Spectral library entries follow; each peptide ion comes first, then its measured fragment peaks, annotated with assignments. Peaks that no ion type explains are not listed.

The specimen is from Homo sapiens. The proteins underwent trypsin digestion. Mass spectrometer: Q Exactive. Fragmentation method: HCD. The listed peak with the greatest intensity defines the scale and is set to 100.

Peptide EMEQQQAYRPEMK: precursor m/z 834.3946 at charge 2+
129.10 33 y1-H2O
147.11 24 y1
233.10 31 a2
243.08 21 b2-H2O
257.13 14 QQ internal
261.09 22 b2
278.16 41 y2
372.13 14 b3-H2O
390.14 17 b3
504.25 54 y4
631.32 25 y10-NH3++
639.83 18 y10++
660.36 50 y5
695.35 16 y11-H2O++
704.35 33 y11++
823.42 45 y6
825.39 100 prec-H2O++
894.46 78 y7
1005.49 16 y8-NH3
1022.52 74 y8
1133.56 19 y9-NH3
1150.59 63 y9
1164.53 36 b9
1278.64 25 y10
1390.62 30 b11
Confidence: near certain